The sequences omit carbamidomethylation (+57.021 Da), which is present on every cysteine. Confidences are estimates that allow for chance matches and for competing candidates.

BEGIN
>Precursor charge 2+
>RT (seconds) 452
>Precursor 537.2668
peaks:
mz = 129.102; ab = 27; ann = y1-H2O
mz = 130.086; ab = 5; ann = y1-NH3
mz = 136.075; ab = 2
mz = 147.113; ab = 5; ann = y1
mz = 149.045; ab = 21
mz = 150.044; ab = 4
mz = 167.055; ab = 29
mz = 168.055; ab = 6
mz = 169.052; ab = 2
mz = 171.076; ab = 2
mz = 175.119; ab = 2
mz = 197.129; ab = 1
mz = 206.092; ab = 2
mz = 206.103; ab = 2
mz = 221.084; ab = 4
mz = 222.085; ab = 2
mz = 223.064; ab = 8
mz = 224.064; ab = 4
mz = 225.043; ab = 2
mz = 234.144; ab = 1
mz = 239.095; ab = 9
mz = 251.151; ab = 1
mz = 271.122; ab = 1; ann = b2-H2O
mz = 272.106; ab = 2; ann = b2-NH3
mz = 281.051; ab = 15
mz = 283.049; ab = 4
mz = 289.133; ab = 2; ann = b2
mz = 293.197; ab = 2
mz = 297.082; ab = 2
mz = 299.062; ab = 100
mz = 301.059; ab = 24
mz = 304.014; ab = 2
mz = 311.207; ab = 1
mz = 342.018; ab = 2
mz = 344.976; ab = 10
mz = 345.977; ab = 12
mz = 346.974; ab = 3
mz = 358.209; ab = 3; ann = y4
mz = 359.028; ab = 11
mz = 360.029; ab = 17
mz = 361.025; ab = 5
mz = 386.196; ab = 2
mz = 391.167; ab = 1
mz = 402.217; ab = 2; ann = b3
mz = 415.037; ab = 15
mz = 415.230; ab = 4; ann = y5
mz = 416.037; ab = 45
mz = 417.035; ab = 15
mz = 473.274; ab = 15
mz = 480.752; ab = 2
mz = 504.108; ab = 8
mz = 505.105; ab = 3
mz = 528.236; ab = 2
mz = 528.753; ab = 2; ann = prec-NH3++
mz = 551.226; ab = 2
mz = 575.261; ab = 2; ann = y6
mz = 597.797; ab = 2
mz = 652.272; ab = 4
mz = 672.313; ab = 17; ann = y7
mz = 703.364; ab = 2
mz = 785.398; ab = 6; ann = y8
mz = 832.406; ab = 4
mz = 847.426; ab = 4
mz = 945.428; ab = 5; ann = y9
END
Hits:
1. KCLPCGPGGK (90%)
Formula: C44H76N14O13S2; Mass error: +3.0 ppm; Bond coverage: 7 of 9; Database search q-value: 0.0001; From protein: Oxytocin-neurophysin 1 (OXT, P01178); Taxon: Homo sapiens; Residues the ladder does not order: P7-G9

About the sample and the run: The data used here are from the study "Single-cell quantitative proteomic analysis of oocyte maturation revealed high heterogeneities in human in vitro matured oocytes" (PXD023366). The biological material was derived from Homo sapiens. Sample details: material: oocyte (single cell); time: germinal vesicle stage; treatment: none (immature). The peptides come from proteins digested with trypsin. Instrument: Q Exactive HF (fragmentation by HCD).